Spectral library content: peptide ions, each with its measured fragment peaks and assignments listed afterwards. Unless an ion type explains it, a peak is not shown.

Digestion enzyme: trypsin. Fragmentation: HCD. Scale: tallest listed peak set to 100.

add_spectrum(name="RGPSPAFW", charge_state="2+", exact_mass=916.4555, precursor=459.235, mz_values=[70.066, 120.081, 141.102, 159.091, 169.097, 187.086, 205.097, 248.137, 294.154, 352.164, 380.204, 398.213, 538.308, 566.303, 685.375, 713.370], intensity_values=[22, 100, 2, 20, 2, 3, 38, 3, 3, 9, 3, 6, 15, 30, 28, 19], ion=["imm P", "imm F", "int. PA-CO", "imm W", "int. PA", "y_1-H2O", "y_1", "b_5++", "b_3-NH3", "y_2", "b_4-H2O", "b_4", "a_6", "b_6", "a_7", "b_7"])
Est. probability: 95%

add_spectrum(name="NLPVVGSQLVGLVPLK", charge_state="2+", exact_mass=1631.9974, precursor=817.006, mz_values=[129.101, 130.085, 147.112, 169.132, 183.148, 197.127, 200.138, 211.143, 214.153, 228.133, 242.148, 242.184, 260.195, 270.179, 273.117, 296.195, 308.158, 325.185, 339.237, 353.216, 357.247, 386.201, 407.225, 424.254, 440.246, 456.315, 568.308, 626.419, 725.487, 966.625, 1053.659, 1110.682, 1209.751, 1405.871], intensity_values=[14, 11, 23, 73, 19, 70, 58, 16, 9, 14, 6, 3, 10, 5, 4, 19, 4, 18, 5, 5, 100, 5, 4, 4, 5, 21, 6, 20, 13, 4, 7, 24, 23, 7], ion=["y_1-H2O", "y_1-NH3", "y_1", "int. PV-CO", "int. LP-CO", "int. PV", "a_2", "int. LP", "int. QL-CO", "b_2", "int. QL", "y_2-H2O", "y_2", "int. LVG", "int. GSQ", "int. PVV", "b_3-NH3", "b_3", "y_3-H2O", "int. PVVG", "y_3", "int. GSQL", "b_4-NH3", "b_4", "int. PVVGS", "y_4", "int. PVVGSQ", "y_6", "y_7", "y_9", "y_10", "y_11", "y_12", "y_14"])
Est. probability: 99%